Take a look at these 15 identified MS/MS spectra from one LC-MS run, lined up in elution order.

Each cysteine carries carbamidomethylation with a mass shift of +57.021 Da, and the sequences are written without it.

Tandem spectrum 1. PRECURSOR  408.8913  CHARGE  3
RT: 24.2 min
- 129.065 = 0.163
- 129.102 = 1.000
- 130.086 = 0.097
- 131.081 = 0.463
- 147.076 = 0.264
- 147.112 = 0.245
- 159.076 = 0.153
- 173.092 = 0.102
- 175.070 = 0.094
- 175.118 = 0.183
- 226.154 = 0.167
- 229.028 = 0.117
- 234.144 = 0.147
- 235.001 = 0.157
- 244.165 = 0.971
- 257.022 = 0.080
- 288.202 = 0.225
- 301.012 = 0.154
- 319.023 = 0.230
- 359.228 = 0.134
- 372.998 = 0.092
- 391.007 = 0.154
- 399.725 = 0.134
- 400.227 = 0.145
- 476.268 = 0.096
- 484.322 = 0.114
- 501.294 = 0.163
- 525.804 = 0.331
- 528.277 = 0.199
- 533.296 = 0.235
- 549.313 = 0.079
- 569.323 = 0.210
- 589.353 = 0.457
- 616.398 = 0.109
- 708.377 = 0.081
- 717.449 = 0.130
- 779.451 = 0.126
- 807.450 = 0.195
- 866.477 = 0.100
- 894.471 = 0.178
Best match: SSGRPPSAAAVPK
Certainty: fairly confident, 90%
Close rivals: nothing close
Mods: none
Precursor error: -8.3 ppm
Observed mass: 1223.652 Da
What each peak is: y1 at 147.11 | y2 at 244.17 | y11++ at 525.80 | y12++ at 569.32 | b2 at 175.07 | y1-H2O at 129.10 | y1-NH3 at 130.09 | y2-H2O at 226.15 | a2 at 147.08

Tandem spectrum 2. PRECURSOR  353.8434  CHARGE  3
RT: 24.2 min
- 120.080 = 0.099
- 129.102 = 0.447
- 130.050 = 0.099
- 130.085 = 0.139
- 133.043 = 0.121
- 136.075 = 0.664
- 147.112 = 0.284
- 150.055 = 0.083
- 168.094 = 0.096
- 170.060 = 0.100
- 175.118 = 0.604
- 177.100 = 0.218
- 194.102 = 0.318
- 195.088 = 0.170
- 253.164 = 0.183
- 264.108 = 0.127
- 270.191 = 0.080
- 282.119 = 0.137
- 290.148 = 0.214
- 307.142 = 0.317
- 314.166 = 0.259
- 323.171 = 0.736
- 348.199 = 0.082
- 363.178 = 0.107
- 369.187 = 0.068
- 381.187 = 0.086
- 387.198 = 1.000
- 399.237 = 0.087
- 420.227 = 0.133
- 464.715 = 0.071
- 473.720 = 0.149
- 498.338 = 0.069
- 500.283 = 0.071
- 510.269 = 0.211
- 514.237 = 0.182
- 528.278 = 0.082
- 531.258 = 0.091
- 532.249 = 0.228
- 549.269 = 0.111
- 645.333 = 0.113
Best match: RLEEENNR
Certainty: fairly confident, 95%
Close rivals: nothing close
Mods: none
Precursor error: -2.0 ppm
Observed mass: 1058.508 Da
What each peak is: y1 at 175.12 | y4 at 532.25 | b2 at 270.19 | b3 at 399.24 | b4 at 528.28 | y4-H2O at 514.24 | b2-NH3 at 253.16 | b4-H2O at 510.27 | a4 at 500.28

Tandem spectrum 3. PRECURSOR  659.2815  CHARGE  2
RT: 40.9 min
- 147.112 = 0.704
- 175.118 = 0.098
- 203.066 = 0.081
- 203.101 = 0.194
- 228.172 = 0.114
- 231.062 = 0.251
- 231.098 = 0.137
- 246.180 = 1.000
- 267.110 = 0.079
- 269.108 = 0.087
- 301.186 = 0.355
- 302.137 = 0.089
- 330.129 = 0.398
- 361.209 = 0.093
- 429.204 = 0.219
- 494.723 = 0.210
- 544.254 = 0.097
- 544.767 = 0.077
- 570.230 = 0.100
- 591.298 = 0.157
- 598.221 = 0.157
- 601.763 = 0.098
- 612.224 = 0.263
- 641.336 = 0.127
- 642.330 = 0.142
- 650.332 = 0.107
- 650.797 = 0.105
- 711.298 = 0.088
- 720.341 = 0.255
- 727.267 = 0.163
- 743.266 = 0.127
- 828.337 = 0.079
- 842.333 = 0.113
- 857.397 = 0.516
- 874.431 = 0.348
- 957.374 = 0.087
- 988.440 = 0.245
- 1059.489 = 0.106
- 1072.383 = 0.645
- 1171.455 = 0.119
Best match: DDVMHETEDVK
Certainty: confident, 99%
Close rivals: nothing close
Mods: none
Precursor error: -5.3 ppm
Observed mass: 1316.548 Da
What each peak is: y1 at 147.11 | y2 at 246.18 | y3 at 361.21 | y5 at 591.30 | y6 at 720.34 | y7 at 857.40 | y7++ at 429.20 | y8 at 988.44 | y8++ at 494.72 | y9++ at 544.25 | y10++ at 601.76 | b2 at 231.06 | b3 at 330.13 | b5 at 598.22 | b6 at 727.27 | b8 at 957.37 | b9 at 1072.38 | b10 at 1171.46 | y2-H2O at 228.17 | a2 at 203.07 | a3 at 302.14 | a5 at 570.23 | ET-CO internal at 203.10 | ET internal at 231.10 | HE internal at 267.11 | MH internal at 269.11

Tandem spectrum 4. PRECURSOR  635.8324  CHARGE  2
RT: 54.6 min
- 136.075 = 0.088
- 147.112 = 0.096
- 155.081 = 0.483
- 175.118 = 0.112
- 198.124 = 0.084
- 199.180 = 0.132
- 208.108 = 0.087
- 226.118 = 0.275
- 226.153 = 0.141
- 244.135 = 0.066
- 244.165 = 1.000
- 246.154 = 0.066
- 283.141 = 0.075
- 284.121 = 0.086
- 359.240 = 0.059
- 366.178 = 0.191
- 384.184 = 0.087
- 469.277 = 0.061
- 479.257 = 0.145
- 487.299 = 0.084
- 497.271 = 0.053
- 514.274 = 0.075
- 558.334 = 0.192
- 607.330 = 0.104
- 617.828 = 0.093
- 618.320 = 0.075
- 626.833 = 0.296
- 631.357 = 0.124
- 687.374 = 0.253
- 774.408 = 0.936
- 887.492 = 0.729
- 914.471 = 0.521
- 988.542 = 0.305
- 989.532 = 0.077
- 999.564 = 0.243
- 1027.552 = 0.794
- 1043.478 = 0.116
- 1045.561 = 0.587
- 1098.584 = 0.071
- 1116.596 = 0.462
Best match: GPAGTLSEAQLAR
Certainty: fairly confident, 90%
Close rivals: nothing close
Mods: none
Precursor error: -13.7 ppm
Observed mass: 1269.650 Da
What each peak is: y1 at 175.12 | y2 at 246.15 | y3 at 359.24 | y4 at 487.30 | y5 at 558.33 | y6 at 687.37 | y7 at 774.41 | y8 at 887.49 | y9 at 988.54 | y10 at 1045.56 | y11 at 1116.60 | y12++ at 607.33 | b2 at 155.08 | b3 at 226.12 | b4 at 283.14 | b5 at 384.18 | b6 at 497.27 | y10-H2O at 1027.55 | y10-H2O++ at 514.27 | y11-H2O at 1098.58 | b3-H2O at 208.11 | b5-H2O at 366.18 | b6-H2O at 479.26 | a3 at 198.12 | a6 at 469.28 | precursor-H2O++ at 626.83

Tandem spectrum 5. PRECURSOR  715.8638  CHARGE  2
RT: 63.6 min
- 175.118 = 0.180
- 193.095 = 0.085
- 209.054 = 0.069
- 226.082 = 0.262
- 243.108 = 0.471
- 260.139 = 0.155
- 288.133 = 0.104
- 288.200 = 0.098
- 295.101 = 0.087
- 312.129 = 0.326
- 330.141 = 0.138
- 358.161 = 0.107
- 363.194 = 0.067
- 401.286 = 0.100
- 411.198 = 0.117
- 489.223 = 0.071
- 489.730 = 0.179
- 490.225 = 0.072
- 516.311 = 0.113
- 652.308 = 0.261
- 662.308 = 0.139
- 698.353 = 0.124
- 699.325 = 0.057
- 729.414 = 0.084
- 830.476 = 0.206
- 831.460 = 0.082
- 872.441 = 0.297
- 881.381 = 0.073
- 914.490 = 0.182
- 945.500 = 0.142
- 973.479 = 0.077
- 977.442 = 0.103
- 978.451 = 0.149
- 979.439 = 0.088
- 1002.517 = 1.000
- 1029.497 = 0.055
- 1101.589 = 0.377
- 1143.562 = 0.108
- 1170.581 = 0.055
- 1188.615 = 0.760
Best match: NQSVGDTNVDLIR
Certainty: confident, 99%
Close rivals: nothing close
Mods: none
Precursor error: -2.1 ppm
Observed mass: 1429.713 Da
What each peak is: y1 at 175.12 | y2 at 288.20 | y3 at 401.29 | y4 at 516.31 | y6 at 729.41 | y7 at 830.48 | y8 at 945.50 | y9 at 1002.52 | y10 at 1101.59 | y11 at 1188.62 | b2 at 243.11 | b3 at 330.14 | b2-NH3 at 226.08 | b3-H2O at 312.13 | b4-H2O at 411.20

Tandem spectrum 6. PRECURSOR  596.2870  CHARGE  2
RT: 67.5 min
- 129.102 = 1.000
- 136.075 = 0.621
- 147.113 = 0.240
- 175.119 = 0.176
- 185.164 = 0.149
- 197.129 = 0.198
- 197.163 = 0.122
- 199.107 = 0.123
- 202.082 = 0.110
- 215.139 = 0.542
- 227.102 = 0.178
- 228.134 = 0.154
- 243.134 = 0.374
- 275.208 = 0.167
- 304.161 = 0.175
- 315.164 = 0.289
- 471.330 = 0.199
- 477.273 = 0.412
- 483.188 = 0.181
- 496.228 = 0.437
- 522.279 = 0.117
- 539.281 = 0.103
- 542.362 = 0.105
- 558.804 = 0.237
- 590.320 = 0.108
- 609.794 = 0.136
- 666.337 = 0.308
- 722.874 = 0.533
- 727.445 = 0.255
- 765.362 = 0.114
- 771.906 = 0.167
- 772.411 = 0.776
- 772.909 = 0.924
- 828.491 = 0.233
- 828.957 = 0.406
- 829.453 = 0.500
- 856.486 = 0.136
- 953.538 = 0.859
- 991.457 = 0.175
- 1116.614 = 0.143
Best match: LSPEMWTAEK
Certainty: fairly confident, 90%
Close rivals: nothing close
Mods: none
Precursor error: -4.0 ppm
Observed mass: 1190.559 Da
What each peak is: y1 at 147.11 | y6 at 765.36 | y8 at 991.46 | y8++ at 496.23 | y1-H2O at 129.10

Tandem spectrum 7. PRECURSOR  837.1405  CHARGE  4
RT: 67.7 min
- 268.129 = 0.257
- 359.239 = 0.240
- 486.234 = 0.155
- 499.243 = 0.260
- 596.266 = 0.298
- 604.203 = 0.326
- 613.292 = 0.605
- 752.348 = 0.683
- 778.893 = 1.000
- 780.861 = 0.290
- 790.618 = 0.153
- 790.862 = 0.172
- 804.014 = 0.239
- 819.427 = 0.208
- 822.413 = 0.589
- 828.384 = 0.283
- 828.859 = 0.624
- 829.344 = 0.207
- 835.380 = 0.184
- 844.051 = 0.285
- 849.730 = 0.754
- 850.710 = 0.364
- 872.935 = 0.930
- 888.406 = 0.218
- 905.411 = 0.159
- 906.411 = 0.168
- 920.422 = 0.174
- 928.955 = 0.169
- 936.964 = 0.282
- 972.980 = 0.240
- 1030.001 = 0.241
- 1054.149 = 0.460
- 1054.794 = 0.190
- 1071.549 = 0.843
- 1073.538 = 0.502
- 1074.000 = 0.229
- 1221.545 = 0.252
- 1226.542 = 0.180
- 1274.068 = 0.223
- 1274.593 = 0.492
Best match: SVPSTVNNPGSCSDAQTSPEMKPHSYLDAIR
Certainty: fairly confident, 90%
Close rivals: nothing close
Mods: only the fixed ones
Precursor error: -2.2 ppm
Observed mass: 3344.533 Da
What each peak is: y3 at 359.24 | y9 at 1071.55 | y13++ at 778.89 | y14++ at 822.41 | y15++ at 872.94 | y16++ at 936.96 | y18++ at 1030.00 | y23++ at 1274.07 | y23+++ at 849.73 | y29++++ at 790.62 | b26+++ at 920.42 | y7-H2O at 819.43 | PEMK internal at 486.23 | PGSCSD internal at 604.20 | PSTVNN internal at 613.29 | y29++++ isotope at 790.86

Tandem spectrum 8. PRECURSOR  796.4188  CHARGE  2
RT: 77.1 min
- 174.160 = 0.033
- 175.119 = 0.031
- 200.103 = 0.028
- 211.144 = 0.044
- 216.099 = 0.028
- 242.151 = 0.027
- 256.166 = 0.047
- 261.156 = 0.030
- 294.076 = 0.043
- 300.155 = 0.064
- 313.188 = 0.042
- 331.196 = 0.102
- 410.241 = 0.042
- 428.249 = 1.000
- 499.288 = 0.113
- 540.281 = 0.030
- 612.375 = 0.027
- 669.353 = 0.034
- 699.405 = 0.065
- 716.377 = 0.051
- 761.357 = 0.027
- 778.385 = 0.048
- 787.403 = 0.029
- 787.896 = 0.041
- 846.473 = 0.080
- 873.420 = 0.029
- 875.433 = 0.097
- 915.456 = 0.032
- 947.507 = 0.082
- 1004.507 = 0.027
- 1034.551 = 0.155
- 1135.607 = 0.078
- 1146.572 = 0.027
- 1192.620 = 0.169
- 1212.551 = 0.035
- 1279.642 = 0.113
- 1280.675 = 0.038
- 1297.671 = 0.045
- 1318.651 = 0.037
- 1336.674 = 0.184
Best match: AALGSGTSTFSLAPPSK
Certainty: confident, 99%
Close rivals: nothing close
Mods: none
Precursor error: -1.4 ppm
Observed mass: 1590.823 Da
What each peak is: y3 at 331.20 | y4 at 428.25 | y5 at 499.29 | y6 at 612.38 | y7 at 699.41 | y8 at 846.47 | y9 at 947.51 | y10 at 1034.55 | y11 at 1135.61 | y12 at 1192.62 | y13 at 1279.64 | y14 at 1336.67 | b3 at 256.17 | b4 at 313.19 | y4-H2O at 410.24 | y14-H2O at 1318.65 | y15-H2O++ at 716.38 | b7-H2O at 540.28 | b10-H2O at 875.43 | b13-H2O at 1146.57 | precursor-NH3++ at 787.90 | ALG internal at 242.15

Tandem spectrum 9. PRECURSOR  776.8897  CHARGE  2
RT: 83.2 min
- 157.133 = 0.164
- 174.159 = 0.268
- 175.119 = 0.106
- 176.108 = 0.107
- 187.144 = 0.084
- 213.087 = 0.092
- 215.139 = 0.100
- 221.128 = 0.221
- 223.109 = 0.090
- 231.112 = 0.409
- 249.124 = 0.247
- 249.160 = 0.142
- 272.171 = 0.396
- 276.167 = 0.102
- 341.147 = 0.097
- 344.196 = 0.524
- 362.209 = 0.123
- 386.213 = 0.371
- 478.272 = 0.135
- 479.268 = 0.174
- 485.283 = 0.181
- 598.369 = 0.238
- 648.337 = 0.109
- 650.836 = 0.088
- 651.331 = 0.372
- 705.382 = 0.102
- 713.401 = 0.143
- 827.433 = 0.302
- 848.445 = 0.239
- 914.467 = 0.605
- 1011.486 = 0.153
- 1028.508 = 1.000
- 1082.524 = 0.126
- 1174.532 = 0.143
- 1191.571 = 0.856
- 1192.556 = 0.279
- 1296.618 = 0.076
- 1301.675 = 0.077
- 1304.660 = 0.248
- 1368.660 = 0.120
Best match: FTLYNSNDLVNPR
Certainty: confident, 99%
Close rivals: nothing close
Mods: none
Precursor error: -2.1 ppm
Observed mass: 1551.765 Da
What each peak is: y1 at 175.12 | y2 at 272.17 | y3 at 386.21 | y4 at 485.28 | y5 at 598.37 | y6 at 713.40 | y7 at 827.43 | y8 at 914.47 | y9 at 1028.51 | y10 at 1191.57 | y11 at 1304.66 | b2 at 249.12 | b3 at 362.21 | y9-NH3 at 1011.49 | y10-NH3 at 1174.53 | b2-H2O at 231.11 | b3-H2O at 344.20 | a2 at 221.13 | TL-CO internal at 187.14 | TL internal at 215.14

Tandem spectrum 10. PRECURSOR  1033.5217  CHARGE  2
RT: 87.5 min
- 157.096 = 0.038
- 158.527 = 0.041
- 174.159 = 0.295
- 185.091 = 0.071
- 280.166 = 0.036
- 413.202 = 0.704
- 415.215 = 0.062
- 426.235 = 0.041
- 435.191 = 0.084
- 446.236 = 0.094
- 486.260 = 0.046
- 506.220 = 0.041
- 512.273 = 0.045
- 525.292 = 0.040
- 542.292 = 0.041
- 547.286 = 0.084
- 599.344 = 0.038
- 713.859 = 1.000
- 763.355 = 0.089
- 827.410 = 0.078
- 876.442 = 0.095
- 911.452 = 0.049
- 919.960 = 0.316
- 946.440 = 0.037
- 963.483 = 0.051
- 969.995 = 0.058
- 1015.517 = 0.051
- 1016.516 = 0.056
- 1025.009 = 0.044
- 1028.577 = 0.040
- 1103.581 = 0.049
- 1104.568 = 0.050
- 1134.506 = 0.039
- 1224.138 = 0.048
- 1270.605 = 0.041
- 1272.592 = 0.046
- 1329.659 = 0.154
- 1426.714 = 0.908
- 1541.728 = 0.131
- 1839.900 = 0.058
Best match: GAVPSLDPPEGAVLSETPSSR
Certainty: fairly confident, 90%
Close rivals: nothing close
Mods: none
Precursor error: -1.9 ppm
Observed mass: 2065.029 Da
What each peak is: y4 at 446.24 | y5 at 547.29 | y7 at 763.36 | y8 at 876.44 | y11 at 1103.58 | y13 at 1329.66 | y14 at 1426.71 | y14++ at 713.86 | y15 at 1541.73 | y18++ at 919.96 | b10 at 963.48 | y18-NH3++ at 911.45 | precursor-NH3++ at 1025.01 | PS-CO internal at 157.10 | PS internal at 185.09 | PSLD internal at 413.20

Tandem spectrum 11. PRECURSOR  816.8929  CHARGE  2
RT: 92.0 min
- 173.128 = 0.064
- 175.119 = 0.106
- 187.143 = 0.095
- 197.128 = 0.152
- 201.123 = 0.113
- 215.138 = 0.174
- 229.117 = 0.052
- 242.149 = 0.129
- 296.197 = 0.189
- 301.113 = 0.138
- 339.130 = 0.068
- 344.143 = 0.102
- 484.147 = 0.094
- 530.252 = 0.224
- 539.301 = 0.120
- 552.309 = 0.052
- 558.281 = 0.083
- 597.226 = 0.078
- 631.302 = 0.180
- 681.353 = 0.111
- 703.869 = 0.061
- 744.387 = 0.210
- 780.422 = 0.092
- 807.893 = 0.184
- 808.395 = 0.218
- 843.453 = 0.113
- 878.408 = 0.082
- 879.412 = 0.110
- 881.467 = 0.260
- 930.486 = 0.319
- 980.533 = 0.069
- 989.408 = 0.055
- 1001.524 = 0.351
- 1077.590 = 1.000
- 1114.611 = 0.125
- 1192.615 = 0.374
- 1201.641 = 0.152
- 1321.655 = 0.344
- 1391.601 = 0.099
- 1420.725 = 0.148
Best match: QGDMSLASVLTPEER
Certainty: confident, 99%
Close rivals: nothing close
Mods: none
Precursor error: -6.9 ppm
Observed mass: 1631.771 Da
What each peak is: y1 at 175.12 | y4 at 530.25 | y5 at 631.30 | y6 at 744.39 | y7 at 843.45 | y8 at 930.49 | y9 at 1001.52 | y10 at 1114.61 | y11 at 1201.64 | b3 at 301.11 | precursor-H2O++ at 807.89 | precursor-H2O++ isotope at 808.40

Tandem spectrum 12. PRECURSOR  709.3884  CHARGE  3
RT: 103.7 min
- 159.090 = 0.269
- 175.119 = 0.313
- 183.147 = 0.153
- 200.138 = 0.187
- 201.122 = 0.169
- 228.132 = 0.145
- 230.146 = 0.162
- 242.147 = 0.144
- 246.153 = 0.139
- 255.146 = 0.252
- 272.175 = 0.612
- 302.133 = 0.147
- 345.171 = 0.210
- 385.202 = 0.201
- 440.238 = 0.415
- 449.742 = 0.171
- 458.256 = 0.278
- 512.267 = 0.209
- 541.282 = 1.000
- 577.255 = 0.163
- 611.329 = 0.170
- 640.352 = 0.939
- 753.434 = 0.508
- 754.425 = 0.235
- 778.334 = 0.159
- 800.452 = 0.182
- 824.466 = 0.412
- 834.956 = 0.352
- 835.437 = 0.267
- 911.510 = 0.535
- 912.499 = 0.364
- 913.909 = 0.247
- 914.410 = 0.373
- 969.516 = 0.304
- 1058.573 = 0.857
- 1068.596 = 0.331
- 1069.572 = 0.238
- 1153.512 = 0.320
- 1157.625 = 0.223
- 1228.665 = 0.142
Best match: TKDLPITEAVFSALVTGHAR
Certainty: confident, 99%
Close rivals: nothing close
Mods: none
Precursor error: -4.6 ppm
Observed mass: 2125.143 Da
What each peak is: y1 at 175.12 | y2 at 246.15 | y4 at 440.24 | y5 at 541.28 | y6 at 640.35 | y7 at 753.43 | y8 at 824.47 | y9 at 911.51 | y10 at 1058.57 | y11 at 1157.63 | y12 at 1228.67 | y16++ at 834.96 | b2 at 230.15 | b3 at 345.17 | b4 at 458.26 | b8++ at 449.74 | b9 at 969.52 | b10 at 1068.60 | b16-NH3++ at 835.44 | VT internal at 201.12 | TEA internal at 302.13 | PITEA internal at 512.27

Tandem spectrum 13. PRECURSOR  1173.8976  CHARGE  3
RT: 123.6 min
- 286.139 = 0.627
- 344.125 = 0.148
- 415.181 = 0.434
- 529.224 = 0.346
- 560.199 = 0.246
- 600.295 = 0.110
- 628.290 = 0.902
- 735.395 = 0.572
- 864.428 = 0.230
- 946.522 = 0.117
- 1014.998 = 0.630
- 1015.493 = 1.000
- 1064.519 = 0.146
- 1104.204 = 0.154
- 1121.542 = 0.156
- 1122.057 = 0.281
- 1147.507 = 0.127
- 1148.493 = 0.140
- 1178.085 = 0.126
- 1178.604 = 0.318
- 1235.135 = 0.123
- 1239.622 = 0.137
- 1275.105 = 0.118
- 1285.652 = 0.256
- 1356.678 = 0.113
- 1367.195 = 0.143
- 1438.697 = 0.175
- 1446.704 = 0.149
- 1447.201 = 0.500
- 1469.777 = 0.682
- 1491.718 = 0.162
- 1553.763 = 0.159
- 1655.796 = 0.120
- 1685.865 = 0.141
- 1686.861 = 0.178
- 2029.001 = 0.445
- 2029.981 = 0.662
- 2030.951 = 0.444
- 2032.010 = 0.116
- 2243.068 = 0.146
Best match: [+42.0106]-TAAENVCYTLINVPMDSEPPSEISLKNDLEK
Certainty: fairly confident, 90%
Close rivals: nothing close
Mods: acetylation on the N-terminus
Precursor error: -2.5 ppm
Observed mass: 3518.671 Da
What each peak is: y8 at 946.52 | y13 at 1469.78 | y13++ at 735.40 | y15 at 1685.87 | y18 at 2029.00 | y18++ at 1015.00 | y19++ at 1064.52 | y20++ at 1121.54 | y21++ at 1178.09 | y25++ at 1446.70 | b3 at 286.14 | b4 at 415.18 | b5 at 529.22 | b6 at 628.29 | b13 at 1491.72 | y5-H2O at 600.30 | b10-H2O at 1147.51 | b10-NH3 at 1148.49 | PMD internal at 344.13 | PMDSE internal at 560.20 | y18++ isotope at 1015.49 | y25++ isotope at 1447.20 | y15 isotope at 1686.86

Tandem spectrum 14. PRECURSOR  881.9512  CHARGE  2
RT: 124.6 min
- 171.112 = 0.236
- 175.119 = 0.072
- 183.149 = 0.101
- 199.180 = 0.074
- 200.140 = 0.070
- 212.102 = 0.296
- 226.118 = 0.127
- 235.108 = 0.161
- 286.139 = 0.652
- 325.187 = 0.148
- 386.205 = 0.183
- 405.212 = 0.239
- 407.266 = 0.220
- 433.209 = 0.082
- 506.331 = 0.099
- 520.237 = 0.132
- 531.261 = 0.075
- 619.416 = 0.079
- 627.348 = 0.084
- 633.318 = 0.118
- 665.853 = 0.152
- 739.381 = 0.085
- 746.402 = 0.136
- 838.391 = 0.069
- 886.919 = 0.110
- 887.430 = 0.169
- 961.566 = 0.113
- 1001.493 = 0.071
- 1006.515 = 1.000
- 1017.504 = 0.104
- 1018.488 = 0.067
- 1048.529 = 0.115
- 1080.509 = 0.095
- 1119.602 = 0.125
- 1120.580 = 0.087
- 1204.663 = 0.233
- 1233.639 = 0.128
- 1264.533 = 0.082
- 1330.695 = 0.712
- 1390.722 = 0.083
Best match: GLDSWNEDQVLVFLK
Certainty: confident, 99%
Close rivals: nothing close
Mods: none
Precursor error: -3.3 ppm
Observed mass: 1761.888 Da
What each peak is: y3 at 407.27 | y4 at 506.33 | y5 at 619.42 | y8 at 961.57 | y10 at 1204.66 | y11 at 1390.72 | y12++ at 739.38 | b2 at 171.11 | b3 at 286.14

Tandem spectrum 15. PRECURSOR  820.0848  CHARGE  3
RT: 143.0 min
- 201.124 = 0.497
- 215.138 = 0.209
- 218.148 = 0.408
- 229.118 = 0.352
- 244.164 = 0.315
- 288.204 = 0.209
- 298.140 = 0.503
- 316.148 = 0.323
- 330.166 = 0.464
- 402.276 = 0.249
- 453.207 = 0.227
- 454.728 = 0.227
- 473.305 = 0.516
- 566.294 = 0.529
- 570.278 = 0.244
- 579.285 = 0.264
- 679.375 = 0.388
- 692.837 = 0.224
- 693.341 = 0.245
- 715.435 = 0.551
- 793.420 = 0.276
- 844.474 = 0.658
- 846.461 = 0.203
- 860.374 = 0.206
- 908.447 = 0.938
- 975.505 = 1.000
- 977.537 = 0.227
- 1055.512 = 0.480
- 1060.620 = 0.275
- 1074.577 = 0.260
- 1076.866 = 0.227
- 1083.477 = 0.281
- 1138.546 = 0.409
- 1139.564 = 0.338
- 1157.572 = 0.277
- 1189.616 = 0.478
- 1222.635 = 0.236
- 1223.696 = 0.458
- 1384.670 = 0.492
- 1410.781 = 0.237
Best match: THVDILNDFTLDVMEELAALAK
Certainty: confident, 99%
Close rivals: nothing close
Mods: none
Precursor error: -5.5 ppm
Observed mass: 2457.233 Da
What each peak is: y2 at 218.15 | y4 at 402.28 | y5 at 473.31 | y7 at 715.44 | y8 at 844.47 | y9 at 975.51 | y10 at 1074.58 | y11 at 1189.62 | b4 at 453.21 | b5 at 566.29 | b6 at 679.38 | b7 at 793.42 | b8 at 908.45 | b8++ at 454.73 | b9 at 1055.51 | b12 at 1384.67 | b12++ at 692.84 | y2-NH3 at 201.12 | b10-H2O at 1138.55 | b10-NH3++ at 570.28 | TL internal at 215.14 | DI internal at 229.12 | TLD internal at 330.17 | b12++ isotope at 693.34

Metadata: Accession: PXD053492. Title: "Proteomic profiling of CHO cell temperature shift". The biological source of the sample is Cricetulus griseus. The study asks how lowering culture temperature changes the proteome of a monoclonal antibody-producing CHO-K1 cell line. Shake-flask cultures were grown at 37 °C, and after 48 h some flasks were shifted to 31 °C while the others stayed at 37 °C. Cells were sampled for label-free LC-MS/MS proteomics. The sample: strain: CHO-K1 (monoclonal antibody producing); material: cells; medium: SFM-II; treatment: temperature shift to 31 °C. Proteins were digested with trypsin. Tandem mass spectra were obtained on Orbitrap Eclipse by means of HCD fragmentation.